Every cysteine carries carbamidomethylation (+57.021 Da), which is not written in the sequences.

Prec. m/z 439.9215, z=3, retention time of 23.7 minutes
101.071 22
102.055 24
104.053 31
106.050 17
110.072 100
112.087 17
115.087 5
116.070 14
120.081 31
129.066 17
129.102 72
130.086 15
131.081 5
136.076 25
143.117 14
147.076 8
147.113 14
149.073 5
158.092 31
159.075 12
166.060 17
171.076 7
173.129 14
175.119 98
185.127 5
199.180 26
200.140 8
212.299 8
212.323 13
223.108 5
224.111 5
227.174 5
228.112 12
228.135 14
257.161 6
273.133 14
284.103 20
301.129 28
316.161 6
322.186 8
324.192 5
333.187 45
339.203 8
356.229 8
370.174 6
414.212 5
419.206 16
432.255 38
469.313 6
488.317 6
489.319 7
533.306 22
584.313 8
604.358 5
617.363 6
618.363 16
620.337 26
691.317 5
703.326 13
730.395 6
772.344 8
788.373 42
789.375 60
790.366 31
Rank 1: KLNITQSTVSAR
How sure: 99%
PTMs: none; Chemical formula: C55H100N18O19; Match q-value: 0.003; Neutral mass: 1316.743 Da
Peak assignments:
m/z 175.119: y(1)
m/z 333.187: y(3)
m/z 432.255: y(4)
m/z 158.092: y(1)-NH3
m/z 620.337: y(6)
m/z 101.071: Imm-Q
m/z 533.306: y(5)
m/z 112.087: Imm-R-NH3
m/z 339.203: b(3)-NH3
m/z 356.229: b(3)
m/z 316.161: y(3)-NH3
m/z 469.313: b(4)

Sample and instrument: This sample is of Hyphomicrobium sp. MC8b origin. Experimental condition: strain: MC8b; material: cells; medium: mineral minimal medium; time: exponential phase; genome: PRJEB40967. Digestion enzyme: trypsin. The instrument was Q Exactive HF.